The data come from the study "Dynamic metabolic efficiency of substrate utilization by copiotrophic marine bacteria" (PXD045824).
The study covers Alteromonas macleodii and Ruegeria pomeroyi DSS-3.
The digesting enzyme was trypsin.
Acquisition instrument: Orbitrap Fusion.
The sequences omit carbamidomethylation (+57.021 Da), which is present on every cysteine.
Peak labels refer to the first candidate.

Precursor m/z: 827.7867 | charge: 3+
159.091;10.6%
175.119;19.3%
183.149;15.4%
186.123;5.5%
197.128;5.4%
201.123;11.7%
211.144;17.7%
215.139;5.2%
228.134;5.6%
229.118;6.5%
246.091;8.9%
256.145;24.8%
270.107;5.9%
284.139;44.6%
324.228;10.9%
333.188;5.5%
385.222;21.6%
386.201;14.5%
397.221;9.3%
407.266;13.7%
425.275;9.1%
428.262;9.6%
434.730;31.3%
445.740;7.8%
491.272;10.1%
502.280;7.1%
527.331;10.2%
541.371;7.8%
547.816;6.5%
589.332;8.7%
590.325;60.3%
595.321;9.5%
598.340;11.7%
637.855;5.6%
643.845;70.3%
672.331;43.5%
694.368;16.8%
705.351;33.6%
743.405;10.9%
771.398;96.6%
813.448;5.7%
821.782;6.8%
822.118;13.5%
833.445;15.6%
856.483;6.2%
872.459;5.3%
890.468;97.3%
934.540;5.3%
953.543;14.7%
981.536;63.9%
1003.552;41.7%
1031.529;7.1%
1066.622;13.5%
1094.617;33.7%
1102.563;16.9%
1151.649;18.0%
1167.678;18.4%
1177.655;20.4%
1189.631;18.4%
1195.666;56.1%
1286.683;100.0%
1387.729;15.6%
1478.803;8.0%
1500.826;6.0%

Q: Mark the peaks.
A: {"immonium W": 159.091, "y1": 175.119, "internal PL-CO": 183.149, "internal GK": 186.123, "internal VP": 197.128, "internal TV": 201.123, "internal PL": 211.144, "internal LT": 215.139, "internal ID": 229.118, "internal PW-CO": 256.145, "internal PW": 284.139, "internal PLL": 324.228, "y3": 333.188, "b3": 385.222, "b7^2": 386.201, "internal PWI": 397.221, "internal PLLT": 425.275, "b8^2": 434.730, "y9^2": 445.740, "b9^2": 491.272, "y10^2": 502.280, "b10^2": 547.816, "b11-H2O^2": 589.332, "y6": 590.325, "y11^2": 595.321, "b11^2": 598.340, "b12-H2O^2": 637.855, "y12^2": 643.845, "b6": 672.331, "y13^2": 694.368, "y7": 705.351, "a7": 743.405, "b7": 771.398, "parent-H2O^3": 821.782, "parent-NH3^3": 822.118, "y8": 833.445, "y9-H2O": 872.459, "y9": 890.468, "a9": 953.543, "b9": 981.536, "y10": 1003.552, "a10": 1066.622, "b10": 1094.617, "a11": 1167.678, "b11-H2O": 1177.655, "y11": 1189.631, "b11": 1195.666, "y12": 1286.683, "y13": 1387.729, "b13": 1478.803, "y14": 1500.826}

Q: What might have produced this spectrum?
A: RIDGTEVPLLTPWIGKDGTVASR
Chance of being right: 0.99
Other possibilities: none

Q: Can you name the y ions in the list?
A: y1, y3, y6, y7, y8, y9, y10, y11, y12, y13 and y14.

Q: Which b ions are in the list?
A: b3, b6, b7, b8, b9, b10, b11 and b13.

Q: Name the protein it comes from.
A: NADH:ubiquinone oxidoreductase 41 kD complex I subunit (nuoE, Q5LPR9, Ruegeria pomeroyi), residues 221 to 243.

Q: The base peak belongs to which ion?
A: m/z 1286.683 corresponds to y12, i.e. the last 12 residues (PWIGKDGTVASR), charge 1+.